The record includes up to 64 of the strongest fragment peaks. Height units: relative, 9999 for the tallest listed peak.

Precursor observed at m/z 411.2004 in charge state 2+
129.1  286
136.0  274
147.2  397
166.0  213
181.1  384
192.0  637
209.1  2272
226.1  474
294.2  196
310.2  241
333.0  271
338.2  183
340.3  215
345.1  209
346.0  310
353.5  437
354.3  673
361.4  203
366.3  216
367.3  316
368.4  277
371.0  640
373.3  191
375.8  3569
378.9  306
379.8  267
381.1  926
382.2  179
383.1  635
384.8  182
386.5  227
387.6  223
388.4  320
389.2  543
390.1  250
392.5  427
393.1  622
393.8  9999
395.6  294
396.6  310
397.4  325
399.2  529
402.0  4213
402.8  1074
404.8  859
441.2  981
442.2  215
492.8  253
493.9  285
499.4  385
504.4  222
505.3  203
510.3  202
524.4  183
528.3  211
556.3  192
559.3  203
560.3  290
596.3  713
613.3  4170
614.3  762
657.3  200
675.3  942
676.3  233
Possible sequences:
1. AHGDFFK [very high, 99%]
PTMs: none; Elemental formula: C39H52N10O10; Theoretical neutral mass: 820.3868 Da; Cleavages seen: 5 of 6; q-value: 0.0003; Observed mass: 820.386 Da; Peptide ends: one end was not made by the enzyme
Explained peaks: 129.1 -> y1-H2O, 147.2 -> y1, 181.1 -> a2, 209.1 -> b2, 294.2 -> y2, 375.8 -> y6^2, 381.1 -> b4, 382.2 -> b4 iso1, 402.0 -> prec-H2O^2, 441.2 -> y3, 442.2 -> y3 iso1, 528.3 -> b5, 596.3 -> y5-NH3, 613.3 -> y5, 614.3 -> y5 iso1, 657.3 -> b6-H2O, 675.3 -> b6, 676.3 -> b6 iso1

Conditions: Experimental condition: run type: standard; material: synthetic tryptic peptide pool. Precursors were fragmented using CID; instrument: Orbitrap Fusion ETD. Low-resolution MS/MS; allow 0.5 m/z on fragment masses. The peptides are synthetic standards.